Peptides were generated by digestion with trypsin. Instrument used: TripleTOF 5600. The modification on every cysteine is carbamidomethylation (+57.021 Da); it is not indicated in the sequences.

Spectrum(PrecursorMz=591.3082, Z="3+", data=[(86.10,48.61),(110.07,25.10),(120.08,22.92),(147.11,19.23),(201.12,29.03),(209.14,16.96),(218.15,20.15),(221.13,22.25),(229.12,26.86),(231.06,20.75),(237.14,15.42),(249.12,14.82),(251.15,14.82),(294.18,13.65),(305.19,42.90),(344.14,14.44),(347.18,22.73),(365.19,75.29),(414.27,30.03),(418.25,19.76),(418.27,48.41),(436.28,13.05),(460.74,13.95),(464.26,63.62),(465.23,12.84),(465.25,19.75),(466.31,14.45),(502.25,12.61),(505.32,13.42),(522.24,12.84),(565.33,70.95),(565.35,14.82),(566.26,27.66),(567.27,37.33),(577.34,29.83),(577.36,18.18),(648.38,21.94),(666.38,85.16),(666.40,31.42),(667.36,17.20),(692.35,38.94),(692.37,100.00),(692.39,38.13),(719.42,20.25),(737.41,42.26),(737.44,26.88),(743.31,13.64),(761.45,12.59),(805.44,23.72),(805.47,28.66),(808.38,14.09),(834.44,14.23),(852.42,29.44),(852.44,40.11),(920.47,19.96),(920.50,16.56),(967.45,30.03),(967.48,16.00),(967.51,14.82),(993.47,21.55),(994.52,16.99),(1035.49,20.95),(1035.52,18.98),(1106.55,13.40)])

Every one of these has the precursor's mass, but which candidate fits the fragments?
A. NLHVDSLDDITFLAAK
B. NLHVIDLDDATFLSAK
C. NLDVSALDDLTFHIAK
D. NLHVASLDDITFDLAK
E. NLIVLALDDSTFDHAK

Answer: B
b and y ions with a match: 4 for A, 17 for B, 2 for C, 4 for D and 2 for E.

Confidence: 0.99
Assignments:
  86.10 immonium L/I
  110.07 immonium H
  120.08 immonium F
  147.11 y1
  201.12 y2-NH3
  218.15 y2
  229.12 int. ID
  231.06 int. DD
  251.15 int. LH
  305.19 y3
  347.18 b3-H2O
  365.19 b3
  418.27 y4
  460.74 b8++
  464.26 b4
  565.33 y5
  577.34 b5
  648.38 y6-H2O
  666.38 y6
  692.37 b6
  719.42 y7-H2O
  737.41 y7
  834.44 y8-H2O
  852.44 y8
  920.50 b8
  967.48 y9
  1035.52 b9
  1106.55 b10